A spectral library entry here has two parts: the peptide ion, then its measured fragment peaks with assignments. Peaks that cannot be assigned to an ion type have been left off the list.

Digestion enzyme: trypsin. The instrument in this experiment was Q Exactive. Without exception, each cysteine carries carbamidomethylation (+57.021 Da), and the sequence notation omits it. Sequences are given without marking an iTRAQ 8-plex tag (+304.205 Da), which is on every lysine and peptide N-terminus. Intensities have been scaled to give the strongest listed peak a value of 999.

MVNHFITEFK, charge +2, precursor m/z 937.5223
<peaks>
pic 110.0714 / 278 "Imm-H"
pic 305.2089 / 295 "whole tag"
pic 408.2524 / 143 "a1"
pic 436.2489 / 999 "b1"
pic 451.3149 / 439 "y1"
pic 467.2475 / 72 "b5 2+"
pic 535.3201 / 460 "b2"
pic 565.3062 / 97 "b7-H2O 2+"
pic 598.3804 / 336 "y2"
pic 649.3577 / 612 "b3"
pic 758.4211 / 142 "a4"
pic 786.4246 / 427 "b4"
pic 828.4645 / 252 "y4"
pic 905.4855 / 83 "a5"
pic 933.4821 / 427 "b5"
pic 1046.5778 / 241 "b6"
pic 1088.6094 / 118 "y6"
pic 1276.6460 / 91 "b8"
</peaks>
Estimated confidence: secure